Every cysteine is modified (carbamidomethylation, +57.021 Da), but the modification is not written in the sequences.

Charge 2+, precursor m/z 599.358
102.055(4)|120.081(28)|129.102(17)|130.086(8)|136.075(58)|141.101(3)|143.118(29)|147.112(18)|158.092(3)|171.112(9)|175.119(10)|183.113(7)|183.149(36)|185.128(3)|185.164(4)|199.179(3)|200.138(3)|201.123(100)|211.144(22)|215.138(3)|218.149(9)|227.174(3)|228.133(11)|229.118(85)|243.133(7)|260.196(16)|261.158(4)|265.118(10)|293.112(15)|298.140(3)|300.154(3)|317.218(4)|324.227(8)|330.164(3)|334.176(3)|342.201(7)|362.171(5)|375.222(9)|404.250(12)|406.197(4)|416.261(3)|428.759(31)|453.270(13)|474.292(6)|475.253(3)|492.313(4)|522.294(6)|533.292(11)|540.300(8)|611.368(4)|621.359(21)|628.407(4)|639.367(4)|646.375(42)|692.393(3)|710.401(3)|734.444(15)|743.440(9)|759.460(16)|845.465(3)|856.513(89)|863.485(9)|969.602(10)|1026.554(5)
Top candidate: DLLPILESVAK
How sure: 99%
Mods: none | Monoisotopic mass: 1196.7016 Da | Cleavages seen: 9 of 10
Annotated peaks: Imm-E (102.055), y1-H2O (129.102), y1-NH3 (130.086), internal VA-CO (143.118), y1 (147.112), internal VA (171.112), internal LP-CO (183.149), internal LL-CO (199.179), y2-H2O (200.138), a2 (201.123), internal LP (211.144), internal LE-CO (215.138), y2 (218.149), internal LL (227.174), b2 (229.118), internal LE (243.133), y3 (317.218), internal LLP (324.227), internal LES (330.164), b3 (342.201), y4 (404.250), y8++ (428.759), internal PILE (453.270), y5 (533.292), internal PILES (540.300), internal PILESV (639.367), y6 (646.375), y7 (759.460), y8 (856.513), b8-H2O (863.485), y9 (969.602)

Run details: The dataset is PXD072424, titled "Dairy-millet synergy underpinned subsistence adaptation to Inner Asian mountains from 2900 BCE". Experimental condition: organism: Homo sapiens; material: dental calculus; extract: EDTA demineralization, FASP tryptic digest. The proteins had been digested by trypsin. Note that the instrument was Q Exactive HF.